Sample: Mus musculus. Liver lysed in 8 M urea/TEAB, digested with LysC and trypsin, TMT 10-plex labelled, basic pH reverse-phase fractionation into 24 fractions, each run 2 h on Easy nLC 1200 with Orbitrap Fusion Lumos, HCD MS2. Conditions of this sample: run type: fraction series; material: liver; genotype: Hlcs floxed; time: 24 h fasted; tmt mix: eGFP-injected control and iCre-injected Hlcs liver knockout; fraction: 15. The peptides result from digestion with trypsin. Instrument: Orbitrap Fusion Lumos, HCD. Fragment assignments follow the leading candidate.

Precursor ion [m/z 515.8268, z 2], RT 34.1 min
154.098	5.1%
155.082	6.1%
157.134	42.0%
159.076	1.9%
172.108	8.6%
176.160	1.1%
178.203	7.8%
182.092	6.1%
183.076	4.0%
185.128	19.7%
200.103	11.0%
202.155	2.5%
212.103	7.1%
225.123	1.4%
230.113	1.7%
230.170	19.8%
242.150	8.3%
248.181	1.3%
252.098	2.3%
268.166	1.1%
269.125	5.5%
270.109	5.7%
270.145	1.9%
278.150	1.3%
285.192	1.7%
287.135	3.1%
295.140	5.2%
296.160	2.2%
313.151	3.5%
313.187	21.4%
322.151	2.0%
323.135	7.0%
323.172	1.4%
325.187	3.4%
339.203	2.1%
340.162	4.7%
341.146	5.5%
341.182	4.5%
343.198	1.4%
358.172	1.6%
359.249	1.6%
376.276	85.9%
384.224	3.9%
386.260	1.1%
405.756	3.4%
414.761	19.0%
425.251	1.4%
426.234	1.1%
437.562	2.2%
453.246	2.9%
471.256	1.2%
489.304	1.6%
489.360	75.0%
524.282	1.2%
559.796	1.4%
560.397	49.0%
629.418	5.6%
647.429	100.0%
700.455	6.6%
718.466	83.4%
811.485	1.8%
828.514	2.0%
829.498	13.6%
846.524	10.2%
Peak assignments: a2 (157.13), internal AS (159.08), internal QA-CO (172.11), b2 (185.13), internal QA (200.10), internal ASA-H2O (212.10), internal ASA (230.11), whole tag (230.17), internal LQ (242.15), internal QAS-H2O (269.13), a3 (285.19), internal QAS (287.14), b3-NH3 (296.16), b3 (313.19), internal ASAL (343.20), internal QASA (358.17), y1-NH3 (359.25), y1 (376.28), b4 (384.22), y6-H2O^2 (414.76), b5-H2O (453.25), b5 (471.26), y2 (489.36), b6-H2O (524.28), y3 (560.40), y4-H2O (629.42), y4 (647.43), y5-H2O (700.46), y5 (718.47), y6-H2O (828.51), y6-NH3 (829.50), y6 (846.52)
Likeliest peptide: ALQASALK[+229.1629]
P(correct): 99%
Formula: C43[13C]4H84N11[15N]O13 | Precursor error: +0.5 ppm | Explained intensity: 86% | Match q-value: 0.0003 | Measured neutral mass: 1029.639 Da